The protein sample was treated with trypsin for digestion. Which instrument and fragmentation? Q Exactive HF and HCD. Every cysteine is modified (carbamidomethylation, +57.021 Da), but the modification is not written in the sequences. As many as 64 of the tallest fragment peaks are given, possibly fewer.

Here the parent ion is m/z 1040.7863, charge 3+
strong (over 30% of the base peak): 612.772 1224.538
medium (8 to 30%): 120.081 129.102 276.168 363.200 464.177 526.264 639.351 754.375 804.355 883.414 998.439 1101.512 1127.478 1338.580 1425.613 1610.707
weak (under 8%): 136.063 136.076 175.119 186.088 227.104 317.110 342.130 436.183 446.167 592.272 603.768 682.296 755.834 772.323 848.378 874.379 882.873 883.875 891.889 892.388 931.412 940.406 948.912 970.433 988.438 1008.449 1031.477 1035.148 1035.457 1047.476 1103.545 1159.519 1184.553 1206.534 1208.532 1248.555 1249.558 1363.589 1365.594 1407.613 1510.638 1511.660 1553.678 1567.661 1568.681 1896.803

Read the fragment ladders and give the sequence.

A precursor at m/z 1040.7863 with charge 3+ means a neutral mass of 3119.337 Da.

For the y series, read from the C-terminus and start from water plus a proton (19.018):
y1 175.119: +156.101 = R
y2 276.168: +101.049 = T
y3 363.200: +87.032 = S
y4 526.264: +163.064 = Y
y5 639.351: +113.087 = L/I
y6 754.375: +115.024 = D
y7 883.414: +129.039 = E
y8 998.439: +115.025 = D
y9 1127.478: +129.039 = E
y10 1224.538: +97.060 = P
y11 1338.580: +114.042 = N
y12 1425.613: +87.033 = S
y13 1553.678: +128.065 = Q
y14 1610.707: +57.029 = G
MH+ exceeds the last y ion by 1509.64, corresponding to a gap (residues unknown)

The b series is read from the N-terminus and starts from a proton (1.007):
b(n) 317.110: +316.103 = a gap (residues unknown)
b(n) 464.177: +147.067 = F
b(n) 592.272: +128.095 = K
b(n) 804.355: +212.083 = maybe D + P; order not shown
b(n) 988.438: +184.083 = maybe P + S; order not shown
b(n) 1101.512: +113.074 = L/I
b(n) 1248.555: +147.043 = M(+15.99)
b(n) 1363.589: +115.034 = D
b(n) 1510.638: +147.049 = F
b(n) 1567.661: +57.023 = G
b(n) 1896.803: +329.142 = a gap (residues unknown)

These singly charged ions give only part of the sequence: (316.103 Da)FK(212.083 Da)(184.083 Da)LM[Oxidation]DFGQSNPEDEDLYSTR. I and L are not distinguished.

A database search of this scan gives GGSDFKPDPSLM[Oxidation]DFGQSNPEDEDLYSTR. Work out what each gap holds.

316.103: GGSD, 316.102 by calculation
212.083: PD, 212.080 by calculation
184.083: PS, 184.085 by calculation
Calculated mass 3119.330 Da; observed 3119.337 Da.

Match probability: 99%
Assignments: 120.081 is imm F, 136.076 is imm Y, 175.119 is y1+, 186.088 is internal GQ, 227.104 is internal PE, 276.168 is y2+, 317.110 is b4+, 342.130 is internal PED, 363.200 is y3+, 436.183 is a5+, 446.167 is b5-H2O+, 464.177 is b5+, 526.264 is y4+, 592.272 is b6+, 603.768 is y10-H2O++, 612.772 is y10++, 639.351 is y5+, 682.296 is b13++, 754.375 is y6+, 755.834 is b14++, 804.355 is b8+, 848.378 is b16++, 882.873 is b17-H2O++, 883.414 is y7+, 891.889 is b17++, 892.388 is b17++ 13C, 940.406 is b18-NH3++, 948.912 is b18++, 970.433 is b10-H2O+, 988.438 is b10+, 998.439 is y8+, 1101.512 is b11+, 1127.478 is y9+, 1184.553 is b12-CH4SO+, 1206.534 is y10-H2O+, 1224.538 is y10+, 1248.555 is b12+, 1249.558 is b12+ 13C, 1338.580 is y11+, 1363.589 is b13+, 1407.613 is y12-H2O+, 1425.613 is y12+, 1510.638 is b14+, 1553.678 is y13+, 1567.661 is b15+, 1610.707 is y14+, 1896.803 is b18+